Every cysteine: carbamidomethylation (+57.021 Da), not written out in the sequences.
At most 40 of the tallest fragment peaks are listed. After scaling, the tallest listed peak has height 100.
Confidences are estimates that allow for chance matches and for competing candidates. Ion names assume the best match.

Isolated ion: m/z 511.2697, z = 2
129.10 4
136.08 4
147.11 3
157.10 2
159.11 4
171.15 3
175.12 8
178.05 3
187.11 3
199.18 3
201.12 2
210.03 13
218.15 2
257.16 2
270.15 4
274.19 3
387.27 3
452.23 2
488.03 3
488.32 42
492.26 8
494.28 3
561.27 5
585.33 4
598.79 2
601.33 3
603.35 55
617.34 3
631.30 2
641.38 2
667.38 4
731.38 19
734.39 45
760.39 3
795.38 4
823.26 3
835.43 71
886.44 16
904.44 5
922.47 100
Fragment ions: [(175.12, "y1"), (274.19, "y2"), (387.27, "y3"), (488.32, "y4"), (603.35, "y5"), (734.39, "y6"), (835.43, "y7"), (922.47, "y8"), (187.11, "b2"), (257.16, "y2-NH3"), (270.15, "b3-H2O"), (159.11, "a2")]
Likeliest peptide: VSTMDTLVR
Certainty: 0.99
Molecular formula: C42H76N12O15S
Error: -2.5 ppm
Intensity explained: 72%
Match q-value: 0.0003
Protein's organism: Chlamydomonas reinhardtii
Neutral mass: 1020.525 Da

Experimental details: Species: Chlamydomonas reinhardtii. Lipid droplets were isolated from nitrogen-starved Chlamydomonas reinhardtii wild type and two abhd1 insertional knockout mutants. Label-free proteomics compares the LD protein composition between the mutants and wild type, with three replicates each. Lipid droplets isolated by sucrose gradient flotation from French-press lysed N-starved cells, detergent and salt washed, trypsin digested, nanoLC-MS/MS on Q Exactive HF, label-free. Sample details: material: isolated lipid droplets; treatment: nitrogen starvation; genotype: wild type. Proteolysis: trypsin. The instrument in this experiment was Q Exactive HF.